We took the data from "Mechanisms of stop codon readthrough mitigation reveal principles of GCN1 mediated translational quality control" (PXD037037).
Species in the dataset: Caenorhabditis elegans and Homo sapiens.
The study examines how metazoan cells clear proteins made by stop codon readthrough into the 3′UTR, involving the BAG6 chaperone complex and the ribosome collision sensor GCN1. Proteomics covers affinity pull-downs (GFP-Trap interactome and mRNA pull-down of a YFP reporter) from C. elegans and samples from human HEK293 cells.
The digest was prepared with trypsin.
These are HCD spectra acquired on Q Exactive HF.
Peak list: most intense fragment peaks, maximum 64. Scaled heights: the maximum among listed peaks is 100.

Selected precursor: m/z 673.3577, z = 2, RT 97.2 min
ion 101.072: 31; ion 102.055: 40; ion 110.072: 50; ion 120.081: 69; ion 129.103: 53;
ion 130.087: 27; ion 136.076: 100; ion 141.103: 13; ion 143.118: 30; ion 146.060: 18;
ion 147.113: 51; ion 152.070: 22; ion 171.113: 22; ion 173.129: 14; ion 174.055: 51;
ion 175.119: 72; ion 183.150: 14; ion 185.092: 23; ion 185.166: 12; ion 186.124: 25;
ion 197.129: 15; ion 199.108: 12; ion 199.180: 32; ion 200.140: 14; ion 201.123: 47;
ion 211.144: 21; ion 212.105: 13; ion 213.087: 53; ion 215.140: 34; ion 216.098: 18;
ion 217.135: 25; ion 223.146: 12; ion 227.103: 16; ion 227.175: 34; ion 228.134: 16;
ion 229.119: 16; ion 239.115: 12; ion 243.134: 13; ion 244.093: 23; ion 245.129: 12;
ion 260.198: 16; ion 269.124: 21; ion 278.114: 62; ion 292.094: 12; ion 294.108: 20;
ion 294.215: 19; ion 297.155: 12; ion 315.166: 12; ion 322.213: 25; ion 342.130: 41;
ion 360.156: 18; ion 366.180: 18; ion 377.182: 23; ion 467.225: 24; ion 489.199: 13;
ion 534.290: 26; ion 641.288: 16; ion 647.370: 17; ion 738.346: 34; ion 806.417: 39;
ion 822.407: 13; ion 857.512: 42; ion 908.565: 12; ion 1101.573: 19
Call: FPDEPLISTQAK
Confidence in the match: very strong
PTMs: none; Chemical formula: C61H96N14O20; Calculated monoisotopic mass: 1344.6925 Da; Protein: Rho-associated protein kinase let-502 (let-502, P92199); Protein positions: 291-302; Protein's organism: Caenorhabditis elegans; Order not shown by the fragments: F1-P2, P5-L6, S8-A11
Interpreted peaks: 120.08: imm F | 129.10: y1-H2O | 147.11: y1 | 201.12: y2-NH3 | 857.51: y8 | 342.13: internal PDE | 102.06: imm E | 101.07: imm Q | 130.09: y1-NH3 | 534.29: y5 | 217.14: a2 | 1101.57: y10 | 360.16: b3 | 647.37: y6 | 200.14: y2-H2O | 489.20: b4 | 245.13: b2